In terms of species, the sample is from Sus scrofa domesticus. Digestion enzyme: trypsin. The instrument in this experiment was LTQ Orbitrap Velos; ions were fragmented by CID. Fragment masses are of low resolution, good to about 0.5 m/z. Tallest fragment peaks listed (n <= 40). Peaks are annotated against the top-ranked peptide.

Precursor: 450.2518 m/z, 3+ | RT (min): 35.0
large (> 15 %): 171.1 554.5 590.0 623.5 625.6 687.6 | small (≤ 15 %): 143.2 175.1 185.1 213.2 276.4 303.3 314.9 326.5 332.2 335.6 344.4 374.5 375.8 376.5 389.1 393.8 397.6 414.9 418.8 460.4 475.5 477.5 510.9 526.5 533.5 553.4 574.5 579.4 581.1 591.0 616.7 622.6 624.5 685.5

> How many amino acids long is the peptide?
Length: 12 residues.

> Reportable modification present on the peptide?
No modifications to list.

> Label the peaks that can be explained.
y1 +R at 175.1 | y2 +K at 303.3 | y8 2+ at 510.9 | y9 2+ +S at 554.5 | y10 2+ +A at 590.0 | y11 2+ +A at 625.6 | b2 +VA at 171.1 | b7 at 687.6 | a2 at 143.2

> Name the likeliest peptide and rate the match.
- VAASIMNPYVKR: near certain, 99%

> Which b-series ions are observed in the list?
b2 and b7.

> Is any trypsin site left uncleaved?
Cleavage was missed after K11, for a total of 1.